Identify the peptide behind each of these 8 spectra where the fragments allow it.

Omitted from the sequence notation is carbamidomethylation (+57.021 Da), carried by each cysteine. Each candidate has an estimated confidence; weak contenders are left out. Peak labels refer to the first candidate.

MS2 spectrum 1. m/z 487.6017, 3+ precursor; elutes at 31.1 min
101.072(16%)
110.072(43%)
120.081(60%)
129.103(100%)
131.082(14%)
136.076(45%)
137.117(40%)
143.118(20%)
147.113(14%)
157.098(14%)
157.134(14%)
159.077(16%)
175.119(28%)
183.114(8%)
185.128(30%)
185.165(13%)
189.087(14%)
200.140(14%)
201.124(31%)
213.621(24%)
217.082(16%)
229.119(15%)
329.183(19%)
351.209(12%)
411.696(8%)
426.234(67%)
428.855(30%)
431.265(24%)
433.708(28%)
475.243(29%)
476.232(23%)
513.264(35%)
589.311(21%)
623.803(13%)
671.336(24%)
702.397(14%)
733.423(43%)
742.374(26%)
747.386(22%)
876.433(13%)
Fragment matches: 426.23: y4, 110.07: imm. H, 513.26: y5, 185.13: y1, 475.24: b4-H2O, 742.37: y8, 213.62: y4++, 671.34: y7, 476.23: b4-NH3, 589.31: b5-NH3, 329.18: y3, 101.07: a1, 200.14: a2, 702.40: b6-NH3, 351.21: b6-H2O++
Proposed sequence: QVQHILASASPSGR[+10.0083]
Confidence: 90%
Other candidates: none found
Calculated monoisotopic mass: 1459.7771 Da
Precursor error: +4.2 ppm
Order not fixed by the main ion series: Q1-L6, S8-A9, S12-G13

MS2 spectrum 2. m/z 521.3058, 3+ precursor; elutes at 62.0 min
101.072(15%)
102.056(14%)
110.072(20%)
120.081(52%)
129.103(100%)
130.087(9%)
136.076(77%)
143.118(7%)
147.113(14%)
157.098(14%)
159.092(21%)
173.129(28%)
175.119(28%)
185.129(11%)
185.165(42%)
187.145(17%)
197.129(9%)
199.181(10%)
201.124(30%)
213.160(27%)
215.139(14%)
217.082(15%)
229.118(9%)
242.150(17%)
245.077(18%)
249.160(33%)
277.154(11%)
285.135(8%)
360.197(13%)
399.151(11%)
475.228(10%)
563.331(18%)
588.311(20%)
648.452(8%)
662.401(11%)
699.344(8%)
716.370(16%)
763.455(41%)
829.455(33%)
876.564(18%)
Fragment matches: -
Proposed sequence: not identified

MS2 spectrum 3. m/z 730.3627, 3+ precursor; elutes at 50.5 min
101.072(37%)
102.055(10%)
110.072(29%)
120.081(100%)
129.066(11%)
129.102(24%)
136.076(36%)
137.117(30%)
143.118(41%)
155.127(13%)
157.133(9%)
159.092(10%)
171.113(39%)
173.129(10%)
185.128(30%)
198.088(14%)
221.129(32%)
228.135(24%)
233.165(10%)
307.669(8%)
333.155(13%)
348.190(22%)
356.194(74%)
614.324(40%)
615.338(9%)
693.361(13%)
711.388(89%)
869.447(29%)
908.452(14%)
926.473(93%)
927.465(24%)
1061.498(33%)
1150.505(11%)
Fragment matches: 120.08: imm. F, 926.47: y9, 711.39: y6, 356.19: y6++, 143.12: int GI-CO, 614.32: y5, 171.11: int GI, 101.07: imm. Q, 185.13: y1, 869.45: y8, 228.14: int GIG, 908.45: y9-H2O, 333.16: b3, 129.07: int GA, 1150.51: b12, 102.06: imm. E, 307.67: y5++
Proposed sequence: FGQAATM[+15.9949]EGIGAIGGTPPAFNR[+10.0083]
Confidence: 90%
Other candidates: none found
Calculated monoisotopic mass: 2188.0611 Da
Precursor error: +2.4 ppm
Order not fixed by the main ion series: F1-Q3, A4-A12, G15-T16, P18-N21

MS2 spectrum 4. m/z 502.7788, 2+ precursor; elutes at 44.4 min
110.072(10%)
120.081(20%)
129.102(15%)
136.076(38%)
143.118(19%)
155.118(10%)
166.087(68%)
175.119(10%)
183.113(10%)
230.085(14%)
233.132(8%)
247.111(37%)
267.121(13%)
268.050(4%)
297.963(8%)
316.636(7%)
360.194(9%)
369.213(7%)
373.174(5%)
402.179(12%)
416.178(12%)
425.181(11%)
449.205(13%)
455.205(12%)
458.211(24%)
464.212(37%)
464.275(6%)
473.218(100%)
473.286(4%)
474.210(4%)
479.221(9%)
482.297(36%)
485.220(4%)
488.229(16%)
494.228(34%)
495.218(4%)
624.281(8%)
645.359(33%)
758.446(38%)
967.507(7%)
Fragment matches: 758.45: y6, 136.08: imm. Y, 247.11: b2, 482.30: y4, 645.36: y5, 183.11: b2-CH4SO, 360.19: b3
Proposed sequence: VM[+15.9949]LYPSR[+10.0083]I
Confidence: 65%
Other candidates: none found

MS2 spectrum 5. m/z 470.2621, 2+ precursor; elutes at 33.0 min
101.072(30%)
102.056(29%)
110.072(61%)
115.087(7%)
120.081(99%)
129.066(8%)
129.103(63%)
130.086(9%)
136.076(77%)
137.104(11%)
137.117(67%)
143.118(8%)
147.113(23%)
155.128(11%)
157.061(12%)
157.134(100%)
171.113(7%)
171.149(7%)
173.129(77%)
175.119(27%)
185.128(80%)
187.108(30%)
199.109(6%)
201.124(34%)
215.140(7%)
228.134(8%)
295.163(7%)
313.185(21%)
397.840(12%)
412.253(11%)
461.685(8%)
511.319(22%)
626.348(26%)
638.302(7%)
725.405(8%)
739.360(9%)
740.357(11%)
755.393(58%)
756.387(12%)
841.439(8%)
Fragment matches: 157.13: a2, 185.13: b2, 755.39: b7, 101.07: imm. Q, 102.06: imm. E, 626.35: y5, 511.32: y4, 313.19: y2, 412.25: y3
Proposed sequence: ALEDVVQR[+10.0083]
Confidence: 99%
Other candidates: none found
Calculated monoisotopic mass: 938.5061 Da
Precursor error: +3.8 ppm
Order not fixed by the main ion series: A1-L2

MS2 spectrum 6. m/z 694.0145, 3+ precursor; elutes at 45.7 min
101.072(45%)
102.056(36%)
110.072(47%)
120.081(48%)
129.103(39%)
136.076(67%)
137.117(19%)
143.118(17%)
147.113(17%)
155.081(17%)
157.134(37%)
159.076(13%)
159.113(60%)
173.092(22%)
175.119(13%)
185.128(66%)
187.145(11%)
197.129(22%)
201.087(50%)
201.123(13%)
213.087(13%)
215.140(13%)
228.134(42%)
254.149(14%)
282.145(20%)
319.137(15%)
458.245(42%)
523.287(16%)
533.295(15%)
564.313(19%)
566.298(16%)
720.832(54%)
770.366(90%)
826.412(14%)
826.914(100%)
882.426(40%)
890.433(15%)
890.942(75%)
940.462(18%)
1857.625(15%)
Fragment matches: 826.91: y13++, 770.37: y12++, 890.94: y14++, 185.13: y1, 720.83: y11++, 201.09: b2, 101.07: imm. Q, 228.13: int VQ, 458.25: y3, 882.43: y14-NH3++, 102.06: a1, 173.09: a2, 282.15: b3-H2O, 940.46: y15++, 523.29: b5-H2O
Proposed sequence: EAVQLVNTR[+10.0083]EEVEDLCR[+10.0083]
Confidence: 90%
Other candidates: none found
Calculated monoisotopic mass: 2079.0170 Da
Precursor error: +2.3 ppm
Order not fixed by the main ion series: E1-A2, N7-D14, L15-C16

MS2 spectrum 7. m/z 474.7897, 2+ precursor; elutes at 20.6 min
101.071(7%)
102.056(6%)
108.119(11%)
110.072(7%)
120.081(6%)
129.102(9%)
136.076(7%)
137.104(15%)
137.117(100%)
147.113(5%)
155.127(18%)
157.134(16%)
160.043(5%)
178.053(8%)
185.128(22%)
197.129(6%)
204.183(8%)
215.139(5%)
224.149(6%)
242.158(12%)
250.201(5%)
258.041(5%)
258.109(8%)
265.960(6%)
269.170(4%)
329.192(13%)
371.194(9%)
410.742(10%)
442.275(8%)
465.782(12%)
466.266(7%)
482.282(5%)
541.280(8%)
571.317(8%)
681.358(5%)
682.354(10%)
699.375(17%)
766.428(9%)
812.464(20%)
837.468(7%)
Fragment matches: 137.12: y1-H2O, 812.46: y7, 155.13: y1, 699.38: y6, 329.19: y3, 465.78: p-H2O++, 242.16: y2, 682.35: y6-NH3, 371.19: int LQE, 442.28: y4, 571.32: y5, 101.07: imm. Q, 224.15: y2-H2O, 102.06: imm. E, 250.20: b2, 681.36: y6-H2O
Proposed sequence: K[+8.0142]LQELSSK[+8.0142]
Confidence: 99%
Other candidates: none found
Calculated monoisotopic mass: 947.5622 Da
Precursor error: +2.7 ppm
Order not fixed by the main ion series: none

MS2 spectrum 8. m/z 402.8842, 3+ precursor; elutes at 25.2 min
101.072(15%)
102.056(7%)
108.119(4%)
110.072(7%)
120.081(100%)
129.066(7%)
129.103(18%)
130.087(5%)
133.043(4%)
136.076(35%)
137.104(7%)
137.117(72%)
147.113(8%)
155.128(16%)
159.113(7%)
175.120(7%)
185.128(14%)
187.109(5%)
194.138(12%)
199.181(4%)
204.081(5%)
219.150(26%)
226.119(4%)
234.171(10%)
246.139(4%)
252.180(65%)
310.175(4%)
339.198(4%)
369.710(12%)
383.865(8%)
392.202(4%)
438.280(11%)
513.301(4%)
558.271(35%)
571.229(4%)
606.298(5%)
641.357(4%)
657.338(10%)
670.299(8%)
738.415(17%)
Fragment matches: 137.12: y1-H2O, 252.18: y2, 155.13: y1, 438.28: y4, 234.17: y2-H2O, 670.30: b6, 606.30: b6-CH4SO
Proposed sequence: VK[+8.0142]GDM[+15.9949]DVSVPK[+8.0142]
Confidence: 70%
Other candidates: none found

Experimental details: The study looks for host proteins near annexin A3 (ANXA3) in hepatitis C virus-infected hepatoma cells, using BioID2 proximity labeling with SILAC quantification. ANXA3-BioID2 or BioID2-only cells, HCV-infected or uninfected, were biotin-labeled. Conditions of this sample: organism: Homo sapiens; hepatitis C virus; strain: Huh7.5; material: cell lysate streptavidin pull-down; extract: biotinylated proteins, streptavidin enrichment, in-gel trypsin digest. Peptides were produced with trypsin as the protease. MS instrument: Q Exactive | fragmentation: HCD.